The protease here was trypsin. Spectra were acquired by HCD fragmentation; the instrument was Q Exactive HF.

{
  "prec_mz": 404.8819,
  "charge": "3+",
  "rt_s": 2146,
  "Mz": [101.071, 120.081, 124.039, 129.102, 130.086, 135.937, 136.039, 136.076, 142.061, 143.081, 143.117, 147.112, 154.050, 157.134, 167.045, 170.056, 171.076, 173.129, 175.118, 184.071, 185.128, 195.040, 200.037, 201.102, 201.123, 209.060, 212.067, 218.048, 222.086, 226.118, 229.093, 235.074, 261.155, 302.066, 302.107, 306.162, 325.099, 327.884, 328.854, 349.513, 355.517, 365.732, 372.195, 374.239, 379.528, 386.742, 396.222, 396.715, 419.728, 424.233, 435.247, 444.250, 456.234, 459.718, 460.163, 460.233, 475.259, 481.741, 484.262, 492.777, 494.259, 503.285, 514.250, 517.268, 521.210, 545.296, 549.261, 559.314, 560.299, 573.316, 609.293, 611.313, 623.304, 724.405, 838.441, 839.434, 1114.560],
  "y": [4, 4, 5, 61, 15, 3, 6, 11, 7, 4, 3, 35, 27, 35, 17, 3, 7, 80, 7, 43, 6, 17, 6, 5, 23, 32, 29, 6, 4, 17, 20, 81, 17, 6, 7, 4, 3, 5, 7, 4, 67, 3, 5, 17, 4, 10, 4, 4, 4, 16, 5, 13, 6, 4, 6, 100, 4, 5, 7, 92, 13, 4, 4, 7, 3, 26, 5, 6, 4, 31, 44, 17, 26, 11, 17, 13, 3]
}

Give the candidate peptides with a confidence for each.
NNPDRLELNK, probability 99%

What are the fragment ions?
147.11: y1+, 261.16: y2+, 374.24: y3+, 503.29: y4+, 444.25: y7++, 492.78: y8++, 328.85: y8+++, 229.09: b2+, 129.10: y1-H2O+, 130.09: y1-NH3+, 435.25: y7-H2O++, 484.26: y8-NH3++, 212.07: b2-NH3+, 611.31: int PDRLE